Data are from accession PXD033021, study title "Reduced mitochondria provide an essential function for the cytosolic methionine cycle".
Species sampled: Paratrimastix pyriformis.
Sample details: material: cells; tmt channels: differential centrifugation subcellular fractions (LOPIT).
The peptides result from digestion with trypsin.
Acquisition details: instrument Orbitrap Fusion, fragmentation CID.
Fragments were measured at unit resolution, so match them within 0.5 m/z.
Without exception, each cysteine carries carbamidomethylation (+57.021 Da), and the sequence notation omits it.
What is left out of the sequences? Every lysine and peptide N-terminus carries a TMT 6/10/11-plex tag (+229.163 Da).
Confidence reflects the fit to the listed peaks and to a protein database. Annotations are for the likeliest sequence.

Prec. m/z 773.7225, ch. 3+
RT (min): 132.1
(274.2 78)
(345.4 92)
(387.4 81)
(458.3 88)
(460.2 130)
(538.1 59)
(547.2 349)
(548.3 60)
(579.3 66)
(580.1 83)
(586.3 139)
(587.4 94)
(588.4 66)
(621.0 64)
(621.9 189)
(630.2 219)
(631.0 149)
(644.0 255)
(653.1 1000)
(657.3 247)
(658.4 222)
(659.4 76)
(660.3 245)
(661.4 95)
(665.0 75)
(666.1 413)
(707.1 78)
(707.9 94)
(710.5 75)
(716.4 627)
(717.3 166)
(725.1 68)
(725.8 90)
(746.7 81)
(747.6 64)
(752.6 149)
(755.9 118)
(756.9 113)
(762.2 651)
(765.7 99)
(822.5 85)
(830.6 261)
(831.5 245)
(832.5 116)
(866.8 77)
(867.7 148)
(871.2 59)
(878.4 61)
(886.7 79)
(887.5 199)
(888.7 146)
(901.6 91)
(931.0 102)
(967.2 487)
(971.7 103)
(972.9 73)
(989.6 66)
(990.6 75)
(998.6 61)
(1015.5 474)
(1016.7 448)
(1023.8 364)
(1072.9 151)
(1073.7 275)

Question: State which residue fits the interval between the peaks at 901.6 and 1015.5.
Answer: The spacing comes out at 113.9. That corresponds to asparagine (N), residue mass 114.0.

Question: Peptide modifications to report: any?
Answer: Yes. Present: oxidation on M8.

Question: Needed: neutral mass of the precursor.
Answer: 2318.146 Da, from (m/z − 1.00728) × 3.

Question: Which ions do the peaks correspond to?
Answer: 274.2 [y5^2]; 345.4 [y3]; 387.4 [y7^2]; 460.2 [y4]; 547.2 [y5]; 548.3 [y5 13C]; 644.0 [y12-H2O^2]; 653.1 [y12^2]; 660.3 [y6]; 661.4 [y6 13C]; 666.1 [b9^2]; 716.4 [b10^2]; 830.6 [b12^2]; 901.6 [b5]; 989.6 [y9]; 998.6 [b6-NH3]; 1015.5 [b6]

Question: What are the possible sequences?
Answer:
#1 WELNENPM[+15.9949]ATDLLSDGIR | very strong

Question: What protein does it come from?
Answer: Transaldolase (PAPYR_925, A0ABQ8UW30), residues 777 to 794.

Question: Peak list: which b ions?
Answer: b5, b6, b9, b10 and b12.

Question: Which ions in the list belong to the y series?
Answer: y3, y4, y5, y6, y7, y9 and y12.